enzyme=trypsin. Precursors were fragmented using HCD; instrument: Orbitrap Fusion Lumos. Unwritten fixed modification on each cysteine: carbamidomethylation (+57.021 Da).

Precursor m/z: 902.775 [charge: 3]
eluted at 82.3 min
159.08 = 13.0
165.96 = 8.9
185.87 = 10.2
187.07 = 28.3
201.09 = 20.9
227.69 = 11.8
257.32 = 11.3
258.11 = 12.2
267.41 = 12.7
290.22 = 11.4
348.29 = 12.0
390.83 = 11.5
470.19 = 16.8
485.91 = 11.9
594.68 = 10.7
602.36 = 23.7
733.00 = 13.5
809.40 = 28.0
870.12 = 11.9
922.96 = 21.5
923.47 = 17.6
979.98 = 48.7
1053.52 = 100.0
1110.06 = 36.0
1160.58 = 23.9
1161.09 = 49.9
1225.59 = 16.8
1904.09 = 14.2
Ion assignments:
1053.52 → y18++
1161.09 → y20++ 13C
979.98 → y17++
1110.06 → y19++
187.07 → b2
809.40 → y14++
1160.58 → y20++
602.36 → y6
922.96 → y16++
201.09 → int(AE)
470.19 → b5-H2O
159.08 → a2
258.11 → b3
Shortlist:
* DAAETLFNNLFFSAERYDLSAVGR (highly likely, 90%)
Modifications: none; Share of listed intensity explained: 69%; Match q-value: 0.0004